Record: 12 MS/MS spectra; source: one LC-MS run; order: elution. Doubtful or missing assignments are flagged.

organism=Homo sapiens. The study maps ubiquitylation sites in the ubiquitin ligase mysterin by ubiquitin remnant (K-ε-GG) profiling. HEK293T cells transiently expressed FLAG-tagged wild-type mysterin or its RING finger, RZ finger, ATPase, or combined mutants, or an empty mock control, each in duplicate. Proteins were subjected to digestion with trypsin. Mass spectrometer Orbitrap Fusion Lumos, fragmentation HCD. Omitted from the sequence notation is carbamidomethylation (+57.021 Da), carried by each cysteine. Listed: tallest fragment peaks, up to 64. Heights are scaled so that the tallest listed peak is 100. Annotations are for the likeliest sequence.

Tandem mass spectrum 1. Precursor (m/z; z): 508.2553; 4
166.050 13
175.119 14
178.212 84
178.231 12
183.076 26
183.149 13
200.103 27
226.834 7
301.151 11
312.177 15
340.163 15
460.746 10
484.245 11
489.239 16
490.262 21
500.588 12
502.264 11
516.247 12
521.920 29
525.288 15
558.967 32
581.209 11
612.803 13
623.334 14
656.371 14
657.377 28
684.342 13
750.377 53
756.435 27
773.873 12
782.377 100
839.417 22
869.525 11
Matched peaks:
  175.12 y(1)+
  312.18 y(2)+
  612.80 y(9)++
  782.38 y(12)++
  521.92 y(12)+++
  200.10 b(2)+
  750.38 y(12)-CH4SO++
  183.08 b(2)-NH3+
  340.16 internal-PNQ
Match: AQGPLPNQHSLK(gg)GM(ox)EHR
Confidence: 90%

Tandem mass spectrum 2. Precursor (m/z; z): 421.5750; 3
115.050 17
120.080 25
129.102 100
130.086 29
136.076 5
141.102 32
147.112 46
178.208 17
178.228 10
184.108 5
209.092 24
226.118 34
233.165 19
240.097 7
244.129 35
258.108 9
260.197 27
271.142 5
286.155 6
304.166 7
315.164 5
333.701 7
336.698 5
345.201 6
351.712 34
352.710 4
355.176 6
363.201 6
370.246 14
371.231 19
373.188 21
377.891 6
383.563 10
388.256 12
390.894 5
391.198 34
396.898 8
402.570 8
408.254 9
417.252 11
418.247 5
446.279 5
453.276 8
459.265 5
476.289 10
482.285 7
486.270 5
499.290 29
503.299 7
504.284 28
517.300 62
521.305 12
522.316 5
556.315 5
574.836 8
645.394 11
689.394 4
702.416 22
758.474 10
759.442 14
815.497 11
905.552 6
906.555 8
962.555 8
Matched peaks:
  147.11 y(1)+
  260.20 y(2)+
  388.26 y(3)+
  517.30 y(4)+
  759.44 y(5)+
  244.13 b(2)+
  391.20 b(3)+
  504.28 b(4)+
  129.10 y(1)-H2O+
  130.09 y(1)-NH3+
  370.25 y(3)-H2O+
  371.23 y(3)-NH3+
  499.29 y(4)-H2O+
  226.12 b(2)-H2O+
  373.19 b(3)-H2O+
  486.27 b(4)-H2O+
  363.20 a(3)+
  476.29 a(4)+
  240.10 internal-EQ-H2O
  258.11 internal-EQ
  503.30 internal-FLK(gg)
  120.08 imm(F)
Match: DKFLK(gg)EQIK
Confidence: 99%

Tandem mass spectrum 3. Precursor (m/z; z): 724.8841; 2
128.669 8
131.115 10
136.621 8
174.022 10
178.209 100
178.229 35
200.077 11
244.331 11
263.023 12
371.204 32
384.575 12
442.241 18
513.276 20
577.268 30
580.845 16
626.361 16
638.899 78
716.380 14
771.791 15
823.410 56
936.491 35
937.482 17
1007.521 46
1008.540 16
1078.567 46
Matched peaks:
  577.27 y(5)+
  823.41 y(7)+
  936.49 y(8)+
  1007.52 y(9)+
  1078.57 y(10)+
  371.20 b(3)+
  442.24 b(4)+
  513.28 b(5)+
  626.36 b(6)+
  716.38 precursor-NH3++
Match: AGK(gg)AALFVSNNSR
Confidence: 90%

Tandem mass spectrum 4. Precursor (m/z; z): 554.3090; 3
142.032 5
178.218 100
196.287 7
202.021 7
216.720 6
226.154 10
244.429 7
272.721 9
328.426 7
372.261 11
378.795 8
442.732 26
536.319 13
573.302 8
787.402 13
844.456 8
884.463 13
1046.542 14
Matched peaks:
  787.40 y(6)+
  884.46 y(7)+
  442.73 y(7)++
  536.32 b(5)+
Match: AHTLILQPPSEK(gg)GR
Confidence: 60%

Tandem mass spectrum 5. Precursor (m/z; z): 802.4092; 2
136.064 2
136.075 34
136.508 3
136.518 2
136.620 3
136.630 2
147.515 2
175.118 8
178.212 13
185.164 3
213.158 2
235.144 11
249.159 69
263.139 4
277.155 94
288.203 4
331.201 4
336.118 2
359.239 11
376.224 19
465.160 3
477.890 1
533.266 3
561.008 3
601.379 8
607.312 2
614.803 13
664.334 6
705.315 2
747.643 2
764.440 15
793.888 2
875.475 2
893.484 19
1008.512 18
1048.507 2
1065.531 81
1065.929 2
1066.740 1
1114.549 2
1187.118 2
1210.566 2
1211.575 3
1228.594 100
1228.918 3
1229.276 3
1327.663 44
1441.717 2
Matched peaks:
  175.12 y(1)+
  288.20 y(2)+
  359.24 y(3)+
  601.38 y(4)+
  764.44 y(5)+
  893.48 y(6)+
  1008.51 y(7)+
  1065.53 y(8)+
  533.27 y(8)++
  1228.59 y(9)+
  614.80 y(9)++
  1327.66 y(10)+
  664.33 y(10)++
  277.16 b(2)+
  376.22 b(3)+
  875.48 y(6)-H2O+
  1048.51 y(8)-NH3+
  1211.58 y(9)-NH3+
  249.16 a(2)+
  793.89 precursor-NH3++
  185.16 internal-LV-CO
  213.16 internal-LV
  235.14 internal-VY-CO
  263.14 internal-VY
  336.12 internal-YGD
  465.16 internal-YGDE
  136.08 imm(Y)
Match: YLVYGDEYK(gg)ALR
Confidence: 99%

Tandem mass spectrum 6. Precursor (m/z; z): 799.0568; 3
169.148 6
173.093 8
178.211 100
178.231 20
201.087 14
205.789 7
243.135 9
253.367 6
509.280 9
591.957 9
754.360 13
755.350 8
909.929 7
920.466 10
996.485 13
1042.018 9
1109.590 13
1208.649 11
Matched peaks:
  509.28 y(5)+
  754.36 y(7)+
  996.49 y(8)+
  1109.59 y(9)+
  1208.65 y(10)+
  201.09 b(2)+
  173.09 a(2)+
Match: EALENANTNTEVLK(gg)NMGYAAK
Confidence: 90%

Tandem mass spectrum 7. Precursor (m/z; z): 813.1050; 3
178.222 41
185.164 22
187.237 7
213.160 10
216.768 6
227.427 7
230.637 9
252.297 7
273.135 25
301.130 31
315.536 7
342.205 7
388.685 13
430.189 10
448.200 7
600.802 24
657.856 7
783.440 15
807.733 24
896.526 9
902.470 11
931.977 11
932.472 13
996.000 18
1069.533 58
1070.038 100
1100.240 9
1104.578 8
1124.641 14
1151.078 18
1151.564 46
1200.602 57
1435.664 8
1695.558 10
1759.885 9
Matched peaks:
  902.47 y(8)+
  1200.60 y(11)+
  600.80 y(11)++
  213.16 b(2)+
  783.44 b(9)+
  896.53 b(10)+
  1124.64 b(12)+
  1104.58 y(22)-NH3++
  185.16 a(2)+
  342.21 internal-LLD
Match: LVGQGASAVLLDLPNSGGEAQAK(gg)K
Confidence: 60%
Alternative assignments: LVGQGASAVLLDLPNSGGEAQAKK(gg) (25%)
Localization is not certain.

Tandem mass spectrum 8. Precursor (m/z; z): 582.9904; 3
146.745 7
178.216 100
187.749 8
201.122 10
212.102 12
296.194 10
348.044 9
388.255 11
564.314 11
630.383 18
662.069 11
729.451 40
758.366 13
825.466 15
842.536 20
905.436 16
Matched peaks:
  388.26 y(4)+
  630.38 y(6)+
  729.45 y(7)+
  842.54 y(8)+
  758.37 b(5)+
  905.44 b(6)+
  201.12 y(2)-NH3+
Match: K(gg)NICQFLVEIGLAK
Confidence: 90%

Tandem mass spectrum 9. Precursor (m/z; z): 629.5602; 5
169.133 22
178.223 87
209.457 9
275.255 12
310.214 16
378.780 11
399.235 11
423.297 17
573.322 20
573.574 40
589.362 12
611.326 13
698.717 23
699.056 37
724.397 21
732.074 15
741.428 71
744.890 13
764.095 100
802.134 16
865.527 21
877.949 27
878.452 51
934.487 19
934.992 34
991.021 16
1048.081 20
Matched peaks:
  865.53 y(7)+
  877.95 y(15)++
  934.49 y(16)++
  991.02 y(17)++
  698.72 y(18)+++
  764.10 y(20)+++
  741.43 b(6)+
  611.33 b(5)-NH3+
  724.40 b(6)-NH3+
  310.21 internal-LPV
  423.30 internal-LLPV
  699.06 y(18)+++ M+1
  878.45 y(15)++ M+1
  934.99 y(16)++ M+1
Match: VK(gg)SAQLLPVLLLHAEDHATQHLEVVLR
Confidence: 90%

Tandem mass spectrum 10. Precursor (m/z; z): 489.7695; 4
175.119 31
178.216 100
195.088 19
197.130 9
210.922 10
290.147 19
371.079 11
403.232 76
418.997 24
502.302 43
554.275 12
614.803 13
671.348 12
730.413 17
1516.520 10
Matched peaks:
  175.12 y(1)+
  290.15 y(2)+
  403.23 y(3)+
  502.30 y(4)+
  730.41 y(6)+
  195.09 b(2)+
  671.35 b(11)++
  554.28 b(5)-H2O+
Match: GHYTIGK(gg)EIIDLVLDR
Confidence: 90%

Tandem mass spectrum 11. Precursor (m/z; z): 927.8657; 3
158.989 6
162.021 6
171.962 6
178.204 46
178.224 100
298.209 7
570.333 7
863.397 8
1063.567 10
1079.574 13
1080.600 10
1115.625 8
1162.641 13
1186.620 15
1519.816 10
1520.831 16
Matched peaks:
  1162.64 y(10)+
  1519.82 y(13)+
  1079.57 y(18)++
  298.21 b(3)+
  1520.83 y(13)+ M+1
Match: AIILAAAPGEK(gg)LPLFPEPLHVFAPR
Confidence: 60%

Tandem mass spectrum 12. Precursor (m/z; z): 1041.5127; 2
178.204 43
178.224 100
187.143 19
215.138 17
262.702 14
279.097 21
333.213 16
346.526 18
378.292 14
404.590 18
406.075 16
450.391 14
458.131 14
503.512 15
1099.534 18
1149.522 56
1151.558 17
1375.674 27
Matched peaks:
  333.21 y(3)+
  1099.53 y(9)+
  1375.67 y(11)+
  279.10 b(2)+
Match: DYVSK(gg)YINYIFNDSVK
Confidence: 90%